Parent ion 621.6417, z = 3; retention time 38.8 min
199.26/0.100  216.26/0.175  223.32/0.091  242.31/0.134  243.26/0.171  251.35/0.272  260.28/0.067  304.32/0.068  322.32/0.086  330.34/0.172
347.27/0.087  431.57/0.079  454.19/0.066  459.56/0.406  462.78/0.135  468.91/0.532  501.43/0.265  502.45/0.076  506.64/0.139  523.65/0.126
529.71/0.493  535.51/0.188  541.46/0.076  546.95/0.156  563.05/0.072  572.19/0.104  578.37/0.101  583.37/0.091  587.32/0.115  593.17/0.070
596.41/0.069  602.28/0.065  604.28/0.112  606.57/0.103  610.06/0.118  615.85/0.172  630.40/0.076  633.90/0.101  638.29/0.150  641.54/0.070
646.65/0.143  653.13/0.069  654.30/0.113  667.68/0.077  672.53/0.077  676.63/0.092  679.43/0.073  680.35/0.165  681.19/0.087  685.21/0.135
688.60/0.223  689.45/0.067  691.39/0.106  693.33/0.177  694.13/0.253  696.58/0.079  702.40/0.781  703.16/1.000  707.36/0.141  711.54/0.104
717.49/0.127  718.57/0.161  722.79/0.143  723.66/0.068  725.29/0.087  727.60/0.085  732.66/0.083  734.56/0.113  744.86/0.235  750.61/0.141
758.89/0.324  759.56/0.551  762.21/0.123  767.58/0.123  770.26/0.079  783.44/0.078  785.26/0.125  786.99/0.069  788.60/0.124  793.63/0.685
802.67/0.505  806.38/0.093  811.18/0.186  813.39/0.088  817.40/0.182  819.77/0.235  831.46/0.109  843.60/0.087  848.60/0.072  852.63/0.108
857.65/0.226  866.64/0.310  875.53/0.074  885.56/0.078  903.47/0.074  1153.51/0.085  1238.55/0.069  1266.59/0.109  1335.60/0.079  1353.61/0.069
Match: HLAHADGDSRNTQISQI, probability 99%
PTMs: none; Chemical formula: C76H123N27O28; Calculated monoisotopic mass: 1861.9031 Da; Mass error: +0.1 ppm; Matched intensity: 43%; Protein: BRISC complex subunit Abraxas 2 (ABRAXAS2, A0A6J0THY9); Position in protein: 399-415; Organism: Pogona vitticeps
Identified fragments:
a2	223.32
y2-H2O	242.31
y2-NH3	243.26
b2	251.35
y2	260.28
b3-H2O	304.32
b3	322.32
y3-NH3	330.34
y3	347.27
b4	459.56
b13+++	468.91
b14+++	506.64
y11++	610.06
p-H2O+++	615.85
b12++	638.29
y12++	667.68
y6-NH3	672.53
b7 or b13++	702.40
y13++	703.16
b14++	758.89
b15-H2O++	793.63
b15++	802.67
b8	817.40
b16-H2O++	857.65
b16++	866.64

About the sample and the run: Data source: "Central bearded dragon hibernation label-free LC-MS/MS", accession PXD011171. The origin of the sample is Pogona vitticeps. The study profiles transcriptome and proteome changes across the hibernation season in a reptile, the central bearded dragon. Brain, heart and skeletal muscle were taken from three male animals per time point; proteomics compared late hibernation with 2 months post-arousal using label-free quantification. Digest: trypsin. These spectra were measured on Orbitrap Fusion Lumos. Fragment masses are of low resolution, good to about 0.5 m/z.